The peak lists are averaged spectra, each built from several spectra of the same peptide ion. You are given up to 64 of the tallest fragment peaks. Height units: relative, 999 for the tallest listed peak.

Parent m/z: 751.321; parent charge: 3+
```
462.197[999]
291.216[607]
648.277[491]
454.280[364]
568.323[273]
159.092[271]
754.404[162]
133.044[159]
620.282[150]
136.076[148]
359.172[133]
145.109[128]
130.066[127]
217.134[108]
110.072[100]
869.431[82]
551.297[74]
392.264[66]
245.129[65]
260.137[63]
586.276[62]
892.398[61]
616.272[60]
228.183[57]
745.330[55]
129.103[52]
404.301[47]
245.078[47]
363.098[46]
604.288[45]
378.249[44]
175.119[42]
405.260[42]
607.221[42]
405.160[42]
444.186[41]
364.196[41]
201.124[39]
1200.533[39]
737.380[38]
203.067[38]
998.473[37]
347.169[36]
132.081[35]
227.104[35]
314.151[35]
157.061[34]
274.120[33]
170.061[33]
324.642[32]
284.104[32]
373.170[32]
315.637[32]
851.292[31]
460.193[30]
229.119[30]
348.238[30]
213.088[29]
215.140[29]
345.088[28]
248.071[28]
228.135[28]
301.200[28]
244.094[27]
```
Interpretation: (+144.10)-DSDWPFC(+57.02)SDEDWNYK(+144.10), 0.99
Modifications: an iTRAQ 4-plex tag on the N-terminus, carbamidomethylation on C7 and an iTRAQ 4-plex tag on K15
Formula: C95[13C]6H134N22[15N]2O33S
Monoisotopic mass: 2250.9408 Da
Explained intensity: 75%
Backbone bonds with an ion: 13 of 14
What each peak is:
* 462.197 = b3+
* 291.216 = y1+
* 648.277 = b4+
* 454.280 = y2+
* 568.323 = y3+
* 159.092 = imm. W
* 754.404 = y4+
* 133.044 = imm. C(cam)
* 620.282 = a4+
* 136.076 = imm. Y
* 145.109 = intact tag
* 217.134 = PF-CO internal
* 869.431 = y5+
* 551.297 = y3-NH3+
* 245.129 = PF internal
* 260.137 = b1+
* 892.398 = b6+
* 745.330 = b5+
* 245.078 = DE internal
* 363.098 = C(+57.02)SD internal
* 607.221 = PFC(+57.02)SD internal
* 405.160 = PFC(+57.02) internal
* 444.186 = b3-H2O+
* 1200.533 = y8+
* 737.380 = y4-NH3+
* 203.067 = SD internal
* 998.473 = y6+
* 347.169 = b2+
* 345.088 = C(+57.02)SD-H2O internal
* 248.071 = C(+57.02)S internal

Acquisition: Derived from Plasmodium falciparum. These are HCD spectra.